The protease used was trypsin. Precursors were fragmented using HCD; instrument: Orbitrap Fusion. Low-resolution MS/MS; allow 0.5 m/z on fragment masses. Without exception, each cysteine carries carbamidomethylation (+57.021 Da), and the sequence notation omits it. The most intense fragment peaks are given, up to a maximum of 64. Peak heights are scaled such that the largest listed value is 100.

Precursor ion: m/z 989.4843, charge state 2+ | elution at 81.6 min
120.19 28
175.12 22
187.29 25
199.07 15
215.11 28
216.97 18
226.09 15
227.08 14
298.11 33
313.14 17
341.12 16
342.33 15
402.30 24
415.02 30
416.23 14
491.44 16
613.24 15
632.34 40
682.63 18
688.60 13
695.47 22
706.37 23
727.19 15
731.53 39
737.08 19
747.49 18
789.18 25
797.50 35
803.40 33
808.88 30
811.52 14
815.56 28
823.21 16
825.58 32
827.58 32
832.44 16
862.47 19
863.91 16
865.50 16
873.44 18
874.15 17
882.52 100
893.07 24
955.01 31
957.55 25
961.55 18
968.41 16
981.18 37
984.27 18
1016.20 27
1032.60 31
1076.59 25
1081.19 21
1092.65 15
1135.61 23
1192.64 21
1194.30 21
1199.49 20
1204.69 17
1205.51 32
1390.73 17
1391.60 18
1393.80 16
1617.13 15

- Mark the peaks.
  y1 +R 175.12
y5 632.34
y6 +V 731.53
y7 +M 862.47
y8 +V 961.55
y9 +A 1032.60
y11 +GD 1204.69
y13 +AD 1390.73
y15^2 +PE 808.88
y16^2 +F 882.52
b2 +TI 215.11
a2 187.29
a8 803.40
imm(F) 120.19

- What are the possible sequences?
  TIFPEADGDAVMVIDQTR
P(correct): 99%

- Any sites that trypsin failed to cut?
  No, none.

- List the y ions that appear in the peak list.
  y1, y5, y6, y7, y8, y9, y11, y13, y15 and y16.

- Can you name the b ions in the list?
  b2.